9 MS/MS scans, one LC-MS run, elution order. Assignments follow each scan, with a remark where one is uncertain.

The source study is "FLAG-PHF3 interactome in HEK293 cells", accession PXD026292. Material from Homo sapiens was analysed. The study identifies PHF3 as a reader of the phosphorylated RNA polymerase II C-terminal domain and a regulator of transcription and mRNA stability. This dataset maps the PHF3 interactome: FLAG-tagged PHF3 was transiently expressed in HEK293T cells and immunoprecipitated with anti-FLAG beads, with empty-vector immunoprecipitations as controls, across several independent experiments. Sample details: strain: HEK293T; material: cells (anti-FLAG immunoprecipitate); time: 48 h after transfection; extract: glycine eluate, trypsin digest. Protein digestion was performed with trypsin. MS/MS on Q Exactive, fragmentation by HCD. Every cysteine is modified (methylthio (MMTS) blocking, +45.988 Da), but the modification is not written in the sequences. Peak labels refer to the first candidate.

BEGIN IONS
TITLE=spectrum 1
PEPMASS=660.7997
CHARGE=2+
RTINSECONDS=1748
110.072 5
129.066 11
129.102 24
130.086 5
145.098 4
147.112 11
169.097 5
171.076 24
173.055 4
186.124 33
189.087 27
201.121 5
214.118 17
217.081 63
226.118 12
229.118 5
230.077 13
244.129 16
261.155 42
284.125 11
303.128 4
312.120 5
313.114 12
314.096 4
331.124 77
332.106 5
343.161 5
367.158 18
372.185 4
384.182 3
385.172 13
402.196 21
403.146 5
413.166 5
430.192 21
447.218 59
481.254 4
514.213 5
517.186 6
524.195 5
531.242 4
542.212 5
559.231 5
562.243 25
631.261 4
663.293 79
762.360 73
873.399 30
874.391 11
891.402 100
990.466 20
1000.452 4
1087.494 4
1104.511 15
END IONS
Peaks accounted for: 129.10 y_1-H2O, 130.09 y_1-NH3, 147.11 y_1, 173.06 int(DG), 186.12 int(NV-CO), 189.09 a_2, 201.12 int(VT), 214.12 int(NV), 217.08 b_2, 229.12 int(VE), 230.08 int(DN), 244.13 y_2-NH3, 261.16 y_2, 303.13 a_3, 313.11 b_3-H2O, 314.10 b_3-NH3, 331.12 b_3, 343.16 int(NVE), 372.19 y_3-H2O, 402.20 a_4, 403.15 int(TDGE), 413.17 b_4-NH3, 430.19 b_4, 447.22 y_4, 531.24 a_5, 542.21 b_5-NH3, 559.23 b_5, 562.24 y_5, 663.29 y_6, 762.36 y_7, 873.40 y_8-H2O, 891.40 y_8, 990.47 y_9, 1087.49 y_10-NH3, 1104.51 y_10
Suggested sequence: TDNVEVTDGENK (prob. 0.99)
Calculated mass: 1319.5841 Da
Protein: PHD finger protein 3 (PHF3, Q92576)

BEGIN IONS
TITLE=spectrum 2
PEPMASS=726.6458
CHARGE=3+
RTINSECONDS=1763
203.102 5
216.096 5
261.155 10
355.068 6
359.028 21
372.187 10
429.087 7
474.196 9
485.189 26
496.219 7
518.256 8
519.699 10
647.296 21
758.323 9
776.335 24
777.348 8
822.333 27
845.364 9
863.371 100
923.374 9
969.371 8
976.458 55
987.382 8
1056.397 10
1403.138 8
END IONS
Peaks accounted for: 203.10 a_2, 216.10 int(SQ), 261.16 y_2, 372.19 y_3-NH3, 485.19 b_8-H2O^2, 518.26 y_4, 647.30 y_5, 758.32 y_6-H2O, 776.34 y_6, 822.33 b_7-H2O, 845.36 y_7-H2O, 863.37 y_7, 969.37 b_8-H2O, 976.46 y_8, 987.38 b_8, 1056.40 b_9-H2O
Suggested sequence: ETQTHENM(ox)SQLSEEEQNK (prob. 0.90)
Calculated mass: 2176.9179 Da
Protein: Kanadaptin (SLC4A1AP, Q9BWU0)

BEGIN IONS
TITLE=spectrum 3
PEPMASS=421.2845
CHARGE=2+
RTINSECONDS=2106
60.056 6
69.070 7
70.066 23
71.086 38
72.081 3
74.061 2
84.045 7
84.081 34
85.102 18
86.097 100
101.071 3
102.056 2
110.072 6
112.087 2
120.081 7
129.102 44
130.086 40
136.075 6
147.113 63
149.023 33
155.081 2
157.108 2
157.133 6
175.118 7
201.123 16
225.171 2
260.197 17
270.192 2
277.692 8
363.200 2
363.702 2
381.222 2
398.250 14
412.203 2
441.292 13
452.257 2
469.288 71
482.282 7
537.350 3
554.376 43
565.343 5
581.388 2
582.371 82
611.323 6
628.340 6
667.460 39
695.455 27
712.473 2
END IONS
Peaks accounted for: 84.05 imm Q-NH3, 84.08 imm K-NH3, 86.10 imm L/I, 101.07 imm Q, 112.09 imm R-NH3, 129.10 y_1-H2O, 130.09 y_1-NH3, 147.11 y_1, 260.20 y_2, 270.19 b_2, 381.22 b_3-NH3, 398.25 b_3, 441.29 a_4, 452.26 b_4-NH3, 469.29 b_4, 554.38 a_5, 565.34 b_5-NH3, 582.37 b_5, 667.46 a_6, 695.46 b_6
Suggested sequence: RLQAIIK (prob. 0.65); else RIQALLK (prob. 0.30)
The sequence fits with Ile and with Leu.

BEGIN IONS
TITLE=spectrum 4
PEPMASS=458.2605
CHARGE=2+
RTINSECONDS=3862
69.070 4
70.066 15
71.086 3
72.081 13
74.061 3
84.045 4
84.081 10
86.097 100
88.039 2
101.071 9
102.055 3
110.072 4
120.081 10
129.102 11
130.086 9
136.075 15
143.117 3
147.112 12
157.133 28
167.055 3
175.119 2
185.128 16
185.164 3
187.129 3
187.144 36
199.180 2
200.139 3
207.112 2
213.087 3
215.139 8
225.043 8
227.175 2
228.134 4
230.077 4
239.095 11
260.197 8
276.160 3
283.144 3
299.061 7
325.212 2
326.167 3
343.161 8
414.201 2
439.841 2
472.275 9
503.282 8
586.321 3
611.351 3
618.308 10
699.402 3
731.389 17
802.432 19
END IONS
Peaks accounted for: 84.05 imm E-H2O, 84.08 imm K-NH3, 86.10 imm L/I, 88.04 imm D, 102.06 imm E, 129.10 y_1-H2O, 130.09 y_1-NH3, 147.11 y_1, 157.13 a_2, 185.13 b_2, 200.14 int(NL-CO), 228.13 int(NL), 230.08 int(DN), 343.16 int(IDN), 503.28 y_4, 618.31 y_5, 731.39 y_6, 802.43 y_7
Suggested sequence: IAIDNLEK (prob. 0.99)
Calculated mass: 914.5073 Da
Protein: Vesicle transport protein SEC20 (BNIP1, Q12981)

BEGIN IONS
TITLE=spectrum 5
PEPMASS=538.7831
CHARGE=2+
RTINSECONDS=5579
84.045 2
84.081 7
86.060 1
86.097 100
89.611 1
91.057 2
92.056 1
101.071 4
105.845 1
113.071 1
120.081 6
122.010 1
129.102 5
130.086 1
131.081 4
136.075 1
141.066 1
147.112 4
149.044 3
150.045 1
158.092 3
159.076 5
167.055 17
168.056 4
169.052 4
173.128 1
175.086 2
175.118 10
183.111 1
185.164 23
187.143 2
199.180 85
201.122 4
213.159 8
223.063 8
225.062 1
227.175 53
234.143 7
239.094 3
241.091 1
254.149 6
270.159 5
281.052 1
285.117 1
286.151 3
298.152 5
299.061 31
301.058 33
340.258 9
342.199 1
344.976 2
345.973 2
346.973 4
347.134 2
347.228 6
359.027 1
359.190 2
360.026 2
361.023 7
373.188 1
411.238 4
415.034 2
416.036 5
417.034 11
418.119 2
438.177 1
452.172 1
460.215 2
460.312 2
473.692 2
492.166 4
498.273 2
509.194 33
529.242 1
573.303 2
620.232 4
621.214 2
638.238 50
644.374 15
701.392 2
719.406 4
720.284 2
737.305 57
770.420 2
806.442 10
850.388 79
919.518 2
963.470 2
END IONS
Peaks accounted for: 84.05 imm E-H2O, 86.10 imm L/I, 101.07 imm Q, 158.09 y_1-NH3, 175.12 y_1, 185.16 int(IV-CO), 199.18 a_2, 213.16 int(IV), 227.18 b_2, 286.15 y_2-NH3, 340.26 b_3, 342.20 int(IVE), 452.17 y_3, 492.17 y_4-NH3, 509.19 y_4, 620.23 y_5-H2O, 621.21 y_5-NH3, 638.24 y_5, 720.28 y_6-NH3, 737.31 y_6, 850.39 y_7, 963.47 y_8
Suggested sequence: LIIVEGCQR (prob. 0.99)
Calculated mass: 1075.5518 Da

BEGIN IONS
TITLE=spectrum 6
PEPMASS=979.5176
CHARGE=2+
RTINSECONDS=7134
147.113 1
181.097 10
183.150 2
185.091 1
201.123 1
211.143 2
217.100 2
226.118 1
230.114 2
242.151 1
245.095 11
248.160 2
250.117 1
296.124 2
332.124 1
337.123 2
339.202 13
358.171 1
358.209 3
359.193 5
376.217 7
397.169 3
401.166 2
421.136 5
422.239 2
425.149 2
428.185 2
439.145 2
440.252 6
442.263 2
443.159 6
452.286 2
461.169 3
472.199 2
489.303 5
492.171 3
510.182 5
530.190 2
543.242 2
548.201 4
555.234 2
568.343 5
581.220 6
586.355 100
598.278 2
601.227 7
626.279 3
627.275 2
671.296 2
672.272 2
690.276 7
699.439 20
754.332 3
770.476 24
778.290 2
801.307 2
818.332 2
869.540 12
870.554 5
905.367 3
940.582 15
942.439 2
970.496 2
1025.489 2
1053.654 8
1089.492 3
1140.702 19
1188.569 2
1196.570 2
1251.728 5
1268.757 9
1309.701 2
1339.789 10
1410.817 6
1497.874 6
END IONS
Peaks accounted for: 147.11 y_1, 181.10 b_2-CH4SO, 183.15 int(LP-CO), 185.09 int(PS), 201.12 int(SL), 211.14 int(LP), 217.10 a_2, 230.11 int(QT), 242.15 int(LQ), 245.10 b_2, 248.16 y_2, 332.12 b_3, 339.20 int(PLQ), 358.17 int(SAAQ), 358.21 y_3-H2O, 359.19 y_3-NH3, 376.22 y_3, 397.17 b_4-CH4SO, 401.17 int(PSES), 440.25 int(PLQT), 443.16 b_4-H2O, 452.29 int(LPLQ), 461.17 b_4, 489.30 y_4, 530.19 b_5-H2O, 543.24 int(PSESAA), 548.20 b_5, 568.34 y_5-H2O, 586.36 y_5, 601.23 b_6-H2O, 626.28 b_7-CH4SO, 672.27 b_7-H2O, 690.28 b_7, 699.44 y_6, 754.33 b_8-CH4SO, 770.48 y_7, 801.31 b_8-NH3, 818.33 b_8, 869.54 y_8, 905.37 b_9, 940.58 y_9, 1025.49 b_11-CH4SO, 1053.65 y_10, 1089.49 b_11, 1140.70 y_11, 1251.73 y_12-NH3, 1268.76 y_12, 1339.79 y_13, 1410.82 y_14, 1497.87 y_15
Suggested sequence: M(ox)PSESAAQSLAVALPLQTK (prob. 0.99)
Calculated mass: 1957.0190 Da
Protein: Pleiotropic regulator 1 (PLRG1, O43660)

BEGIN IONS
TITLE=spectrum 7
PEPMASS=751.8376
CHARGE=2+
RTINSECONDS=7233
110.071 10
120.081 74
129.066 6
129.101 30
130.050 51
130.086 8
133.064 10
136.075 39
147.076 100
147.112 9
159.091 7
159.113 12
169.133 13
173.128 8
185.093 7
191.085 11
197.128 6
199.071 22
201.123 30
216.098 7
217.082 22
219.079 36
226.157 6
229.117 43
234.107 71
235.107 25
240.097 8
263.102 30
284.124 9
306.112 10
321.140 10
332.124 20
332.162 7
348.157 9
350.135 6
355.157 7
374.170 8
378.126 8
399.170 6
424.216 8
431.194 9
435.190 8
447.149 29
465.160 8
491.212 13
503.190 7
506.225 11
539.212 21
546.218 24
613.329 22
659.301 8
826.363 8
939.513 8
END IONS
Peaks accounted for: 120.08 imm F, 129.07 y_1-H2O, 130.05 y_1-NH3, 147.08 y_1, 191.09 int(M(ox)A-CO), 201.12 a_2, 216.10 y_2-H2O, 217.08 y_2-NH3, 219.08 int(M(ox)A), 229.12 b_2, 234.11 y_2, 235.11 int(DF-CO), 263.10 int(DF), 306.11 int(M(ox)AS), 321.14 y_3, 332.12 int(FDS-H2O), 332.16 int(IM(ox)A), 348.16 int(SIM(ox)), 350.14 int(FDS), 374.17 y_4-H2O, 378.13 int(DFD), 435.19 int(SSIM(ox)), 465.16 int(DFDS), 491.21 b_4, 539.21 y_5, 659.30 b_6-H2O, 826.36 y_8
Suggested sequence: IDFDSVSSIM(ox)ASSQ (prob. 0.99)
Calculated mass: 1501.6606 Da
Protein: Eukaryotic translation initiation factor 3 subunit K (EIF3K, Q9UBQ5)

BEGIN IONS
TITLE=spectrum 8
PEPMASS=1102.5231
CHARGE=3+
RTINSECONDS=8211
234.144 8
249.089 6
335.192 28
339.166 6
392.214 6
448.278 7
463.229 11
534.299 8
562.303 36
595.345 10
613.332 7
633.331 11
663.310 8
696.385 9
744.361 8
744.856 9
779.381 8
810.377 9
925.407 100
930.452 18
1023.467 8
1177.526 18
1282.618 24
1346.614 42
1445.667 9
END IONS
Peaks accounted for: 234.14 y_2, 249.09 int(M(ox)T), 335.19 y_3, 448.28 y_4, 463.23 int(PPGPN), 595.35 y_5, 663.31 b_6, 696.39 y_6, 779.38 b_15^2, 810.38 b_7, 925.41 b_8, 930.45 y_8, 1282.62 y_12-CH4SO, 1346.61 y_12, 1445.67 y_13
Suggested sequence: KFGNSEFDPPGPNVATTTVSDDVSM(ox)TFITSK (prob. 0.90)
Calculated mass: 3304.5446 Da
Protein: Eukaryotic translation initiation factor 3 subunit G (EIF3G, O75821)

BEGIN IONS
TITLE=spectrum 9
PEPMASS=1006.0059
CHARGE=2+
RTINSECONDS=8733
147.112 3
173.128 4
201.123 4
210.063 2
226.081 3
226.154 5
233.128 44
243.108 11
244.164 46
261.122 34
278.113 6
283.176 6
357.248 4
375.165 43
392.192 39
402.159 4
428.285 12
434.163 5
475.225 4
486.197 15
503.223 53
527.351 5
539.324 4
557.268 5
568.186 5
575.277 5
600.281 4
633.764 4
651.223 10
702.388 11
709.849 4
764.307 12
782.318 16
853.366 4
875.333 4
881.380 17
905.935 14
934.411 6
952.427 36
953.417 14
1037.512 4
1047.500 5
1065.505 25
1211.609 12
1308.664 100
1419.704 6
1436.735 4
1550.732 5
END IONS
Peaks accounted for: 147.11 y_1, 173.13 a_2, 201.12 b_2, 226.15 y_2-H2O, 244.16 y_2, 357.25 y_3, 375.17 int(PYN), 428.29 y_4, 503.22 int(PYNQ), 527.35 y_5, 557.27 b_5-H2O, 568.19 int(PGTCY), 575.28 b_5, 709.85 y_13-H2O^2, 905.94 y_16^2, 1211.61 y_11, 1308.66 y_12, 1419.70 y_13-NH3, 1436.74 y_13
Suggested sequence: SLPYNQPGTCYTLVALPK (prob. 0.99)
Calculated mass: 2009.9955 Da
Protein: Coatomer subunit gamma-1 (COPG1, Q9Y678)